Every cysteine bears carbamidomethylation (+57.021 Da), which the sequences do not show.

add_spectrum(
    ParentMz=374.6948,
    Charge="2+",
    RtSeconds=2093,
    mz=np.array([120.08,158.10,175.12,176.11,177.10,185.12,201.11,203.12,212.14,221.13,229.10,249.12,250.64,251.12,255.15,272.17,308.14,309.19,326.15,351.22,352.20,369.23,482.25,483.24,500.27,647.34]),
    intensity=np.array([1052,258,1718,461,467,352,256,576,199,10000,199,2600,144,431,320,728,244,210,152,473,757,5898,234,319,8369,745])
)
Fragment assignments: 175.12 = y1 +R; 272.17 = y2 +P; 369.23 = y3 +P; 500.27 = y4 +M; 250.64 = y4²⁺; 647.34 = y5 +F; 249.12 = b2 +TF; 255.15 = y2-NH3; 351.22 = y3-H2O; 352.20 = y3-NH3; 482.25 = y4-H2O; 483.24 = y4-NH3; 221.13 = a2; 201.11 = int. MP-CO; 229.10 = int. MP; 326.15 = int. MPP; 120.08 = imm(F)
Proposed sequence: TFMPPR
ID confidence: 0.99
Other possibilities: none close
PTMs: none; Organism: Homo sapiens

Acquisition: The sample was obtained from Homo sapiens. Proteolysis: trypsin. The fragments were produced by HCD.